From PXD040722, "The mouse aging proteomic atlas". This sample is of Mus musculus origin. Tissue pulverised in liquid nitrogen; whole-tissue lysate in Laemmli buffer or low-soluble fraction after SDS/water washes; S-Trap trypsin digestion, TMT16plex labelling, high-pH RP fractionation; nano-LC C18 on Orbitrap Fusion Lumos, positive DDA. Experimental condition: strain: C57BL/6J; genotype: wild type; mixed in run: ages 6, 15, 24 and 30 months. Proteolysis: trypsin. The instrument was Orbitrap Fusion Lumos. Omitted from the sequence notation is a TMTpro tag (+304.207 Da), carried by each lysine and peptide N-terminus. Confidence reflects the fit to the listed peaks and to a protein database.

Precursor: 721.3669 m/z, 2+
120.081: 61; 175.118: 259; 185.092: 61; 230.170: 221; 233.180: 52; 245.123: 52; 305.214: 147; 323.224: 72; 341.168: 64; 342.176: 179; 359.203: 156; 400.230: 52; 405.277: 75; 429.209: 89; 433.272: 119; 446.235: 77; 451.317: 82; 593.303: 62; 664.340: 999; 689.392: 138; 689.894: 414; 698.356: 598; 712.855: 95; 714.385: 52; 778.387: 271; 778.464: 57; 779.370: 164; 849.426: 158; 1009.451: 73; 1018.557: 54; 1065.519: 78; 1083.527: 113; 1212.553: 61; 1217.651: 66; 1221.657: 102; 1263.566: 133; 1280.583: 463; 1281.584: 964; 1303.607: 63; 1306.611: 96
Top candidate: QTEN[Deamidated]AFSPSR
Confidence: very high
Modifications: deamidation on N4
Calculated mass: 1440.7170 Da
Precursor mass error: +1.6 ppm
Backbone bonds with an ion: 7 of 9
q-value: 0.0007
Protein: Caldesmon 1 (Cald1, E9QA16)
Protein positions: 248-257
Residues the ladder does not order: T2-E3, P8-S9
Peaks accounted for: 120.081: immonium F; 175.118: y1; 185.092: int SP; 245.123: y2-17; 305.214: intact tag; 342.176: y3-17; 359.203: y3; 405.277: a1; 429.209: y4-17; 433.272: b1; 446.235: y4; 593.303: y5; 664.340: y6; 712.855: p-17^2; 778.387: b4; 779.370: y7; 849.426: b5; 1009.451: y9; 1065.519: b7-18; 1083.527: b7